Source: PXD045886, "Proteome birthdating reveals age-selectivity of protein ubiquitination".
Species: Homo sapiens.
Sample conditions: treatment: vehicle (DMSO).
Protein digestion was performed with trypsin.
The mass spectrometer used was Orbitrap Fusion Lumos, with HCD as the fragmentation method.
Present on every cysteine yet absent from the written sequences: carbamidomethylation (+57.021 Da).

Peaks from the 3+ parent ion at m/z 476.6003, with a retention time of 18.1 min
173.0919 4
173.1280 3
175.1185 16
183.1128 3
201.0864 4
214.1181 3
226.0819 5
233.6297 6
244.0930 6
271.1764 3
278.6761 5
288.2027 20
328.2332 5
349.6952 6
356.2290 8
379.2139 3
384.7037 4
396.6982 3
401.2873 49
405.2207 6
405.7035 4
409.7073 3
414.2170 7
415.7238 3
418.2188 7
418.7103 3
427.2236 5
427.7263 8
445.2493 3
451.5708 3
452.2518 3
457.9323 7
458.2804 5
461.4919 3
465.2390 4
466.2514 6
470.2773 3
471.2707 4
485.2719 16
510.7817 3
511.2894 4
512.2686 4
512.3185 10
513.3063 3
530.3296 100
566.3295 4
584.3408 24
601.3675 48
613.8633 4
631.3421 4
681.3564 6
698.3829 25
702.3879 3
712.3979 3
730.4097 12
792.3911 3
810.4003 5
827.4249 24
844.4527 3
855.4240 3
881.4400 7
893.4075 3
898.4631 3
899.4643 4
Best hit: K[GG]LEVNEAELLR
ID confidence: 99%
Lower-ranked matches: -
Modifications: a diglycine remnant of ubiquitin on K1
Formula: C61H106N18O21
Precursor mass error: +0.8 ppm
Taxon: Homo sapiens
Measured neutral mass: 1426.779 Da
Order not fixed by the main ion series: K1-L2
Annotated peaks:
ion	m/z
int EA-CO	173.0919
y1	175.1185
int EA	201.0864
int VN	214.1181
int NE-H2O	226.0819
int NE	244.0930
y2-NH3	271.1764
y2	288.2027
a2	328.2332
b5^2	349.6952
b2	356.2290
y3	401.2873
b6-NH3^2	405.7035
b6^2	414.2170
b3	485.2719
y4-H2O	512.3185
y4-NH3	513.3063
y4	530.3296
b4-H2O	566.3295
b4	584.3408
y5	601.3675
b5-NH3	681.3564
b5	698.3829
y6-H2O	712.3979
y6	730.4097
b6-NH3	810.4003
b6	827.4249
y7	844.4527
b7-NH3	881.4400
b7	898.4631